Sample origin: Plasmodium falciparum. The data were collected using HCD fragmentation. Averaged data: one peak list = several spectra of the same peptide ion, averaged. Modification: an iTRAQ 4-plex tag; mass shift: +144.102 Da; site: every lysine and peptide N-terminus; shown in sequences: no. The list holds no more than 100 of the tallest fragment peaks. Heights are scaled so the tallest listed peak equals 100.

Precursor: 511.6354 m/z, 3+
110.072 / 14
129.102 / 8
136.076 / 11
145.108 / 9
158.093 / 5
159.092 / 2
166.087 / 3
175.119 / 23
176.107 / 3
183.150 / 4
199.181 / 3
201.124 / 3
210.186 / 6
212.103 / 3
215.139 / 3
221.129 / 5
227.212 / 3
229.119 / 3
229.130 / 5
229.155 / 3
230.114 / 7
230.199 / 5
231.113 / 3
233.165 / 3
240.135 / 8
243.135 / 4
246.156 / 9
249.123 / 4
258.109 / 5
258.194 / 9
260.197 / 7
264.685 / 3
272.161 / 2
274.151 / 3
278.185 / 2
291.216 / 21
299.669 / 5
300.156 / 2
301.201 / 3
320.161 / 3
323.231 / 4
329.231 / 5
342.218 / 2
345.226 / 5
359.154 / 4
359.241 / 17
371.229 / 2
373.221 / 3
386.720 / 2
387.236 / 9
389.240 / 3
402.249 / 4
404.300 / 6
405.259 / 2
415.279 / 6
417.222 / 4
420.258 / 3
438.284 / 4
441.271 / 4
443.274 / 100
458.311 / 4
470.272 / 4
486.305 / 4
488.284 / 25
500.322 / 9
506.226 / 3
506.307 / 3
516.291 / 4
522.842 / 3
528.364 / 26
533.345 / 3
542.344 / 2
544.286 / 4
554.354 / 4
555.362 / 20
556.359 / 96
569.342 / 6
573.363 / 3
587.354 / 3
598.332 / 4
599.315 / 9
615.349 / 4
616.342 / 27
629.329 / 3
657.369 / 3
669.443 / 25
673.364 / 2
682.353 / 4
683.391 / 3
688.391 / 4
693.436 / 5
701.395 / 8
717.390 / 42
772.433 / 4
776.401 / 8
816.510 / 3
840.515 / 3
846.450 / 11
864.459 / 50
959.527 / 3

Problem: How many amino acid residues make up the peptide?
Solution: 12 residues in total.

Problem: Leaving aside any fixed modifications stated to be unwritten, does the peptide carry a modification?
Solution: The answer is no.

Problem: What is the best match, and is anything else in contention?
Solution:
* LANILFTQELAR | secure, 99%

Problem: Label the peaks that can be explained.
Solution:
mz,ion
145.108,whole tag
158.093,y(1)-NH3
175.119,y(1)
212.103,internal TQ-H2O
215.139,internal EL-CO
221.129,internal FT-CO
229.130,y(2)-NH3
230.114,internal TQ
230.199,a(1)
231.113,internal FT-H2O
243.135,internal EL
246.156,y(2)
249.123,internal FT
258.109,internal QE
258.194,b(1)
299.669,y(5)-H2O²⁺
329.231,b(2)
342.218,y(3)-NH3
359.154,internal TQE
359.241,y(3)
415.279,a(3)
443.274,b(3)
470.272,y(4)-H2O
488.284,y(4)
506.226,internal FTQE
528.364,a(4)
556.359,b(4)
598.332,y(5)-H2O
599.315,y(5)-NH3
616.342,y(5)
669.443,b(5)
717.390,y(6)
816.510,b(6)
846.450,y(7)-H2O
864.459,y(7)
959.527,y(8)-H2O

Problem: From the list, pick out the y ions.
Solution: y1, y2, y3, y4, y5, y6 and y7.